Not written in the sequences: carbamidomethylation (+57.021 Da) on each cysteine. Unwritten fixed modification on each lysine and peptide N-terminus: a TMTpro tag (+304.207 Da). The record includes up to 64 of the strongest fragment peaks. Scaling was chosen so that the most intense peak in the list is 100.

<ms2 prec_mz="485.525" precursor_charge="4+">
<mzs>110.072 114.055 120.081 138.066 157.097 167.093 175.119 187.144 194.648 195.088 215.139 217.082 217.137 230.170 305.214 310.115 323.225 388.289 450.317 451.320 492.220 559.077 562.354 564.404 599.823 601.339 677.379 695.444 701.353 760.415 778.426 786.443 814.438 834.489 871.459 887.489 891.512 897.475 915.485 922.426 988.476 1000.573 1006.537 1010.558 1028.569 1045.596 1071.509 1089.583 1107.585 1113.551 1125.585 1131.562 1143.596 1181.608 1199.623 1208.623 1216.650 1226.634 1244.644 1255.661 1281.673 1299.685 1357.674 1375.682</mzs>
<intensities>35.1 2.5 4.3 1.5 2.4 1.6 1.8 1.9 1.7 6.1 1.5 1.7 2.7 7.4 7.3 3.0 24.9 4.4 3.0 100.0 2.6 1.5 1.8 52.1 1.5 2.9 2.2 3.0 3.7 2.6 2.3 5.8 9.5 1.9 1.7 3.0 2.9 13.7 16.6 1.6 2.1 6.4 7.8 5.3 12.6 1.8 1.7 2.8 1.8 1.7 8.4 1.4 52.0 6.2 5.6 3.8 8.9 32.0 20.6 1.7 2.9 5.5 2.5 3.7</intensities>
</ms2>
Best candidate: HGDSITLDTMLK [secure, 99%]
Theoretical neutral mass: 1938.0741 Da
Backbone bonds with an ion: 8 of 11
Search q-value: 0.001
Protein: Aminopeptidase (NPEPPS, A0A9F2KV83)
Observed mass: 1938.071 Da
Residues the ladder does not order: H1-S4
Peak annotations: 110.072 (immonium H), 187.144 (internal-IT-CO), 215.139 (internal-IT), 217.082 (internal-DT), 305.214 (cleaved tag), 451.320 (y1), 564.404 (y2), 695.444 (y3), 701.353 (b4), 786.443 (a5), 814.438 (b5), 887.489 (a6), 897.475 (b6-H2O), 915.485 (b6), 1000.573 (a7), 1010.558 (b7-H2O), 1028.569 (b7), 1125.585 (b8-H2O), 1143.596 (b8), 1216.650 (a9), 1226.634 (b9-H2O), 1244.644 (b9), 1357.674 (b10-H2O), 1375.682 (b10)

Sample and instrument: The sample was sourced from Python bivittatus. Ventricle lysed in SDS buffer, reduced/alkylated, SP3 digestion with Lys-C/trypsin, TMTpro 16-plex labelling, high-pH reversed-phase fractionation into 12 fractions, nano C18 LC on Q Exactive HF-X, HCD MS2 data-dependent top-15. The peptides result from digestion with trypsin. Spectra from Q Exactive HF-X. The software merged each recognised isotope cluster into one peak at charge 1.